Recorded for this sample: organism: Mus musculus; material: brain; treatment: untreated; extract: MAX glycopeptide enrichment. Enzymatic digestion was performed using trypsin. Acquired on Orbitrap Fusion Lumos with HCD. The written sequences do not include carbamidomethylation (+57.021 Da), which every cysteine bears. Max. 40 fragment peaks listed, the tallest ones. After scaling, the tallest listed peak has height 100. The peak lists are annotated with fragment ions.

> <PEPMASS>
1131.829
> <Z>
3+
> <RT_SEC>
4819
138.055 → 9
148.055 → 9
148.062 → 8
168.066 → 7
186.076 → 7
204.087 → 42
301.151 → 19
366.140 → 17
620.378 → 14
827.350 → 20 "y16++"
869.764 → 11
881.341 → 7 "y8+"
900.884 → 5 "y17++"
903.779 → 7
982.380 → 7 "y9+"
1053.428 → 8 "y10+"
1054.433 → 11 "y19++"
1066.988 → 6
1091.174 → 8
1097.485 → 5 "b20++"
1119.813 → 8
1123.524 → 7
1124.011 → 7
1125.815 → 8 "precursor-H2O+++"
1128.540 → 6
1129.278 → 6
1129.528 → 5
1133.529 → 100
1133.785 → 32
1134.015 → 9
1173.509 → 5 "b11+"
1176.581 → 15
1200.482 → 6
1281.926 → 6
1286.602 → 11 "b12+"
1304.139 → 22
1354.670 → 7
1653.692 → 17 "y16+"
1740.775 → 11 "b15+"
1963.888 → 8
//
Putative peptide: TFTGHESDINAICFFPNGNAFATGSDDATCR, highly likely
Modified residues: only the fixed ones
Monoisotopic mass: 3392.4463 Da
Share of listed intensity explained: 22%
Bond coverage: 8 of 30
Termini: one end was not made by the enzyme
Residues the ladder does not order: T1-A11, C13-F14, P16-A20, G24-R31